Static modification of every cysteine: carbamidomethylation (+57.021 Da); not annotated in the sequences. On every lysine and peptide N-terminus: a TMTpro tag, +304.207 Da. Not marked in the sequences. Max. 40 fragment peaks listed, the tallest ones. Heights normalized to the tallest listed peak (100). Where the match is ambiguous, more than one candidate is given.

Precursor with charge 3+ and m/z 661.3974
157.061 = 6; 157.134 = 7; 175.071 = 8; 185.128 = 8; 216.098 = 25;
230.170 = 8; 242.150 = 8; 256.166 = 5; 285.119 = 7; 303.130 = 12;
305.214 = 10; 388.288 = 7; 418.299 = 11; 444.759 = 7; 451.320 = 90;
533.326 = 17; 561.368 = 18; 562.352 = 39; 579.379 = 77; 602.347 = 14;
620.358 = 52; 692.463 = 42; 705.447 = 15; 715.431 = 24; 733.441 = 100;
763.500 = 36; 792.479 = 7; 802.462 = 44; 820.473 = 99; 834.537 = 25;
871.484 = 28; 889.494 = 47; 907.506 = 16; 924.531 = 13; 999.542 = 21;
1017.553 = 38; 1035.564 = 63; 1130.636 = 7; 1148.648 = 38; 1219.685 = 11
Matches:
#1 IDSLSSQLAALQK - near certain, 99%
Calculated monoisotopic mass: 1981.1705 Da; Precursor mass error: -0.1 ppm; Bond coverage: 12 of 12; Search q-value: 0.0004; Taxon: Python bivittatus
Labelled peaks: {"157.06": "internal SS-H2O", "157.13": "internal LA-CO", "175.07": "internal SS", "185.13": "internal LA", "216.10": "internal SQ", "242.15": "internal QL", "256.17": "internal LAA", "285.12": "internal SSQ-H2O", "303.13": "internal SSQ", "305.21": "tag ion", "418.30": "b(1)+", "451.32": "y(1)+", "533.33": "b(2)+", "561.37": "y(2)-H2O+", "562.35": "y(2)-NH3+", "579.38": "y(2)+", "602.35": "b(3)-H2O+", "620.36": "b(3)+", "692.46": "y(3)+", "705.45": "a(4)+", "715.43": "b(4)-H2O+", "733.44": "b(4)+", "763.50": "y(4)+", "792.48": "a(5)+", "802.46": "b(5)-H2O+", "820.47": "b(5)+", "834.54": "y(5)+", "889.49": "b(6)-H2O+", "907.51": "b(6)+", "1017.55": "b(7)-H2O+", "1035.56": "b(7)+", "1130.64": "b(8)-H2O+", "1148.65": "b(8)+", "1219.69": "b(9)+"}

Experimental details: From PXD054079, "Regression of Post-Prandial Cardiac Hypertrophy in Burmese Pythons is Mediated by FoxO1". Taxon: Python bivittatus. Sample details: material: heart ventricle tissue; mixed: pooled feeding timepoints (TMT multiplex). Proteins were subjected to digestion with trypsin. The measurements were made on Q Exactive HF-X. Where isotope peaks gave a fragment's charge, it was converted to its singly charged m/z.